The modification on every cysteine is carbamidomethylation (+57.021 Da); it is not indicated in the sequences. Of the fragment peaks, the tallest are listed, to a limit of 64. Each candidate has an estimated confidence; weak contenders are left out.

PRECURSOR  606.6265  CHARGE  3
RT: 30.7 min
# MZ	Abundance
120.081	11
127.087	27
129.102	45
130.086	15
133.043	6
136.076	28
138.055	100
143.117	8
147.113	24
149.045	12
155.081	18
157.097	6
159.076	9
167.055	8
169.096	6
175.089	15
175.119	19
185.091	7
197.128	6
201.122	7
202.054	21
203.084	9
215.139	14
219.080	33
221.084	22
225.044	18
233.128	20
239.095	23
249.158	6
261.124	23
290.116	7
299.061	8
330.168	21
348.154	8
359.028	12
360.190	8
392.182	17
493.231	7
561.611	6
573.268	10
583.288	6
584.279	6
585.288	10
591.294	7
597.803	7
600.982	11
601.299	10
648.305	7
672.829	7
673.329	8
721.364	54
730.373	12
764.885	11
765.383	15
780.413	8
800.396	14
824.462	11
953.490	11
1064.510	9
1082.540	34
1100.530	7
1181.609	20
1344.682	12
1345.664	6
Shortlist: no reliable match
Precursor neutral mass: 1816.858 Da

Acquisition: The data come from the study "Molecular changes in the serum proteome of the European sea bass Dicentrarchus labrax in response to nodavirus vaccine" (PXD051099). The sample was prepared from Dicentrarchus labrax. Experimental condition: material: blood serum. Enzymatic digestion was performed using trypsin. Data acquired on Orbitrap Exploris 480.